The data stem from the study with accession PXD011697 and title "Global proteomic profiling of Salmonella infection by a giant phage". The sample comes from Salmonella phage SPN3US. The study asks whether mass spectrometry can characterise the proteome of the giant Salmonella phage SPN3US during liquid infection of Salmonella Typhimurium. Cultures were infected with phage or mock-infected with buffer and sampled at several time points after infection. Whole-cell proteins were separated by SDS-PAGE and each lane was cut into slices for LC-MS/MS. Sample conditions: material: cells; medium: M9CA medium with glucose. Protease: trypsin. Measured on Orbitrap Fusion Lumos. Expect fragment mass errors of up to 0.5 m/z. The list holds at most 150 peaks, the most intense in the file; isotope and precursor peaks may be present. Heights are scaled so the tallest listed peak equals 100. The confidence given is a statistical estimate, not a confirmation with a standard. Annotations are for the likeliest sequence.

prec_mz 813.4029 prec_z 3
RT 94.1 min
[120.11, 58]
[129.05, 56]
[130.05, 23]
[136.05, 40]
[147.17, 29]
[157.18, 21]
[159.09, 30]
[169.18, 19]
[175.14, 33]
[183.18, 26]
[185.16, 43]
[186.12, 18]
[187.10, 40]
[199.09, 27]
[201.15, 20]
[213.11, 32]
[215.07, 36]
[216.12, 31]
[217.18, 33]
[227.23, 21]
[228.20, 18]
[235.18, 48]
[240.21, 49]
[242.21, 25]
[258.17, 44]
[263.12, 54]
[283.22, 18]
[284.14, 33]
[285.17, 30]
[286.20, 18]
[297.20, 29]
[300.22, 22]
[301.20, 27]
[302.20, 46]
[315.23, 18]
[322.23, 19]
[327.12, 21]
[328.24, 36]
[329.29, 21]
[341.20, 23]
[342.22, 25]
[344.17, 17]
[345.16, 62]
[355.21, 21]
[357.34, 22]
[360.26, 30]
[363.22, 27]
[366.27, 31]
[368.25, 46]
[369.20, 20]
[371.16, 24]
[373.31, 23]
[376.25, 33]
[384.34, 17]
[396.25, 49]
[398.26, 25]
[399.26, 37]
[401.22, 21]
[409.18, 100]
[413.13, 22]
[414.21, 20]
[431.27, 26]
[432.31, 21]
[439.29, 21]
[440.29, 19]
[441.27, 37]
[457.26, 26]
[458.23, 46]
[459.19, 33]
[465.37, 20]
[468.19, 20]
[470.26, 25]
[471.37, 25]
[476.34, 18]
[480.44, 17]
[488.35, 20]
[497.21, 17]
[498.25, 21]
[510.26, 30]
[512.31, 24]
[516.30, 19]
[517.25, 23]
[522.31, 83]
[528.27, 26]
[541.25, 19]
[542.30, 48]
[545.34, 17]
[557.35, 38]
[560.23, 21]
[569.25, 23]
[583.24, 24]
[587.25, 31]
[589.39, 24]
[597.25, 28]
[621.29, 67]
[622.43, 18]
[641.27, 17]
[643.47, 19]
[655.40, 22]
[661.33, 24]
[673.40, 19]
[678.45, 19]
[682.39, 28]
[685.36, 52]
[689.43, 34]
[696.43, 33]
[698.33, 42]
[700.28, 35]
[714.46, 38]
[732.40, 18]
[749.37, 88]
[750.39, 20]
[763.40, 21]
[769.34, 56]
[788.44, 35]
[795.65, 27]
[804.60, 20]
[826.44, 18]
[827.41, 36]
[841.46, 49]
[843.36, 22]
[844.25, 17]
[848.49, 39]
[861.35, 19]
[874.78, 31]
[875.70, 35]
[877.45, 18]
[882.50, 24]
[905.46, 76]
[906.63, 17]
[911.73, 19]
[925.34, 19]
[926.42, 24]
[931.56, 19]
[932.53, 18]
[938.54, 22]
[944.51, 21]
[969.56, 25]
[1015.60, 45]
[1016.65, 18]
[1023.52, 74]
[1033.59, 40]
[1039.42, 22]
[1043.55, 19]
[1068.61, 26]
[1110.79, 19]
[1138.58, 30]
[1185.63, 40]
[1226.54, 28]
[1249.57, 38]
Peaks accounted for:
175.14 y1+
322.23 y2+
409.18 y3+
522.31 y4+
621.29 y5+
749.37 y6+
848.49 y7+
905.46 y8+
1033.59 y9+
1249.57 y11+
258.17 b2+
528.27 b5+
861.35 b8+
1015.60 b19++
732.40 y6-NH3+
510.26 b5-H2O+
597.25 b6-H2O+
843.36 b8-H2O+
120.11 immonium F
622.43 y5+ isotope
750.39 y6+ isotope
906.63 y8+ isotope
Possible sequences:
1. EQGVNSVFSQLSEQGVQVLSM[Oxidation]R | confident, 99%
PTMs: oxidation on M21
Chemical formula: C102H168N30O37S
Explained intensity: 21%
Cleavages seen: 13 of 21
Residues whose order the peaks leave open: E1-Q2, G3-N5, S6-F8, S9-L11, S12-E13